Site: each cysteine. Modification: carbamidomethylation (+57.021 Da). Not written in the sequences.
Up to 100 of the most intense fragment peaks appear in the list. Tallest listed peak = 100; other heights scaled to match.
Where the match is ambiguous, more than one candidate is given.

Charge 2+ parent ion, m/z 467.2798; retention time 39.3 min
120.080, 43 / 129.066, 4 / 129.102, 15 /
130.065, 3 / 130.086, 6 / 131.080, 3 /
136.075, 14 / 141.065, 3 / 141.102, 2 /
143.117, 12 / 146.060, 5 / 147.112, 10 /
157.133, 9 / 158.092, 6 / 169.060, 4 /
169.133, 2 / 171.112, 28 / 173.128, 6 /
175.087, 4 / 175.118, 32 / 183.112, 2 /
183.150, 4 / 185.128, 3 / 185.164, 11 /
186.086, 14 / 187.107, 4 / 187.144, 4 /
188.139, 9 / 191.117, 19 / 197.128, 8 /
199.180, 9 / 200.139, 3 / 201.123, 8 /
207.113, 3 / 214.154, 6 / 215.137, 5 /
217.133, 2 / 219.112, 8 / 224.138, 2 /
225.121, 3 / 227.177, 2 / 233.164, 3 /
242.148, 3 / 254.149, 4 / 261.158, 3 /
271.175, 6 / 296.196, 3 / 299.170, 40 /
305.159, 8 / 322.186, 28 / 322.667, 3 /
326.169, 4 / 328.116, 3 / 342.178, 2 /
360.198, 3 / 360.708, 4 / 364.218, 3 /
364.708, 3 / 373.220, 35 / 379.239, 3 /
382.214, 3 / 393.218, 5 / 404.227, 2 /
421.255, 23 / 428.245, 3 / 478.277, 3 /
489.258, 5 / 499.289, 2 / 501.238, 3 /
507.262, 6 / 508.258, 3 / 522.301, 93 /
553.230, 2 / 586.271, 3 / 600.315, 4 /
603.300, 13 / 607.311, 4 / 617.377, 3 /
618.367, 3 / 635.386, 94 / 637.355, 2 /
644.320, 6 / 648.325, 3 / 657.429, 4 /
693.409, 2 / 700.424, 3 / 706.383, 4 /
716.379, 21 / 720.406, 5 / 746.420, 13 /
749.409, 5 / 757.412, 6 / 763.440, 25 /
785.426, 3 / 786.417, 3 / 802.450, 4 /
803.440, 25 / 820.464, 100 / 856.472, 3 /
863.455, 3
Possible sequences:
* LGQLTVFR, 0.99
Error: +0.7 ppm | Protein: Leucine-rich PPR motif-containing protein, mitochondrial (mma-1, Q17974) | Protein positions: 575-582 | Order not fixed by the main ion series: none
Annotation: 120.080 [F immonium] | 143.117 [a2] | 158.092 [y1-NH3] | 171.112 [b2] | 173.128 [TV-CO internal] | 175.118 [y1] | 183.112 [TV-H2O internal] | 186.086 [GQ internal] | 187.144 [LT-CO internal] | 197.128 [LT-H2O internal] | 201.123 [TV internal] | 214.154 [QL-CO internal] | 215.137 [LT internal] | 242.148 [QL internal] | 271.175 [a3] | 299.170 [b3] | 305.159 [y2-NH3] | 322.186 [y2] | 373.220 [y6-H2O²⁺] | 404.227 [y3-NH3] | 421.255 [y3] | 522.301 [y4] | 617.377 [y5-H2O] | 635.386 [y5] | 746.420 [y6-NH3] | 763.440 [y6] | 802.450 [y7-H2O] | 803.440 [y7-NH3] | 820.464 [y7]

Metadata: The material is from Caenorhabditis elegans. Digestion: trypsin. Recorded with HCD fragmentation (instrument: Orbitrap Exploris 480).